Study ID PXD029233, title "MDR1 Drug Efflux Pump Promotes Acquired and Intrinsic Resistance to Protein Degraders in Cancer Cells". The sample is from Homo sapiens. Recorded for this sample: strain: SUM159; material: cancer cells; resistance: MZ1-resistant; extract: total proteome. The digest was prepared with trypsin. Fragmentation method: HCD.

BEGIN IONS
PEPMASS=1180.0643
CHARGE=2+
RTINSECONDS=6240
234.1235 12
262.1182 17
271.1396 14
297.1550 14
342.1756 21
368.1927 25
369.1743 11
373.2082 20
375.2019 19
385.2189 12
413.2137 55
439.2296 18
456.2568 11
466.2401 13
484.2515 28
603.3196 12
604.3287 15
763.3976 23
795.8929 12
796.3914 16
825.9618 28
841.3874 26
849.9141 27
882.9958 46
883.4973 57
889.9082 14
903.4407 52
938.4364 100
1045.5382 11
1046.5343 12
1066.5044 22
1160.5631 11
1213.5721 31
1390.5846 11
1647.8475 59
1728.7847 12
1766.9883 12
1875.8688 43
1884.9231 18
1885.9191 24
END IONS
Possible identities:
1) GAAAAAAPPPPIEEEC(cam)PEDLPEK [high, 90%]
Modified residues: carbamidomethylation on C16 | Formula: C102H159N25O37S | Theoretical neutral mass: 2358.1049 Da | Error: +3.9 ppm | Bond coverage: 7 of 22 | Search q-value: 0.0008 | Neutral mass: 2358.114 Da | Order taken from the database: G1-A4, P10-L20, P21-K23
Explained peaks: y3 = 373.2082; y14(2+) = 841.3874; y15(2+) = 889.9082; y16 = 1875.8688; y16(2+) = 938.4364; b4 = 271.1396; b5 = 342.1756; b6 = 413.2137; b7 = 484.2515; b7-18 = 466.2401; a6 = 385.2189; a7 = 456.2568